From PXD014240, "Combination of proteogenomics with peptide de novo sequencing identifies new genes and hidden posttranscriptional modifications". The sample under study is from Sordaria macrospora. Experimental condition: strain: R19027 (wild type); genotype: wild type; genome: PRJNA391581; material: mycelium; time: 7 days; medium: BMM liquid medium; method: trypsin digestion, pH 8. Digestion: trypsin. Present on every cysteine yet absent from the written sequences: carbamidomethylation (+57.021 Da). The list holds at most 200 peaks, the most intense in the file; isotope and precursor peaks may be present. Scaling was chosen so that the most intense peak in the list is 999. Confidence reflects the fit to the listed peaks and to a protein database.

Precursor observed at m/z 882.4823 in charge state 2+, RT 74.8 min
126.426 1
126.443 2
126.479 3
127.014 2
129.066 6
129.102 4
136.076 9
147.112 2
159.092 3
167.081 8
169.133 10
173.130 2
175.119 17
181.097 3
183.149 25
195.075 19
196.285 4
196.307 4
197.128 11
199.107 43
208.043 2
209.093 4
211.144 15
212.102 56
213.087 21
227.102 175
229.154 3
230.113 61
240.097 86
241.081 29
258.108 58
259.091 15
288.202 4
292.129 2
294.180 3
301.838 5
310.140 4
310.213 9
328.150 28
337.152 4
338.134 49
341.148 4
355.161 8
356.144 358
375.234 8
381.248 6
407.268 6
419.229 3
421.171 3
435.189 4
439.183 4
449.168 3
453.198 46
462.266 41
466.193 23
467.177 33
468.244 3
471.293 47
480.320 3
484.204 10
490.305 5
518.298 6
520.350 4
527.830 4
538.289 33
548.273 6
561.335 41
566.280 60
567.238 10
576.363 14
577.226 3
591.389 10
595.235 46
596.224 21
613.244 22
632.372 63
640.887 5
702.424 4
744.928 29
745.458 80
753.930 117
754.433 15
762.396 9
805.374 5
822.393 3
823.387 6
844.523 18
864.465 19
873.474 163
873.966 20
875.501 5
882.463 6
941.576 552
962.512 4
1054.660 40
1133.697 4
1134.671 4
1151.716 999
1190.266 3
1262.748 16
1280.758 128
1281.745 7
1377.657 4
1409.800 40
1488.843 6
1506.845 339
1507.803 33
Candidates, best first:
#1 QEPEEPLPVLAVSSIR	confident, 99%
Mods: none
Elemental formula: C78H130N20O26
Precursor mass error: +2.0 ppm
Explained intensity: 91%
Bonds covered: 14 of 15
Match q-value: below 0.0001
Source protein: PH domain-containing protein (SMACR_05397, A0A8S8ZP47)
Location: 1132-1147
Species: Sordaria macrospora
Observed mass: 1762.950 Da
Order not fixed by the main ion series: Q1-E2
Peaks accounted for:
ion	m/z
internal PV-CO	169.13
y(1)	175.12
internal PL-CO	183.15
internal PV	197.13
internal EP-CO	199.11
internal EP-H2O	209.09
internal PL	211.14
internal EP	227.10
a(2)	230.11
b(2)-H2O	240.10
b(2)-NH3	241.08
b(2)	258.11
internal EE	259.09
y(2)	288.20
internal LPV	310.21
b(3)-H2O	337.15
b(3)-NH3	338.13
b(3)	355.16
internal EPE	356.14
y(3)	375.23
internal PVLA	381.25
internal PLPV	407.27
internal PEEP	453.20
y(4)	462.27
b(4)-H2O	466.19
b(4)-NH3	467.18
y(9)²⁺	471.29
internal PVLAV	480.32
b(4)	484.20
internal PLPVL	520.35
y(10)²⁺	527.83
y(5)	561.34
internal PEEPL	566.28
y(11)²⁺	576.36
internal PLPVLA	591.39
b(5)-H2O	595.24
b(5)-NH3	596.22
b(5)	613.24
y(6)	632.37
y(12)²⁺	640.89
y(14)-H2O²⁺	744.93
y(7)	745.46
y(14)²⁺	753.93
y(14)²⁺ isotope	754.43
b(7)-H2O	805.37
b(7)	823.39
y(8)	844.52
precursor-H2O²⁺	873.47
y(9)	941.58
y(10)	1054.66
y(11)-H2O	1133.70
y(11)	1151.72
y(12)-H2O	1262.75
y(12)	1280.76
y(13)	1409.80
y(14)-H2O	1488.84
y(14)	1506.85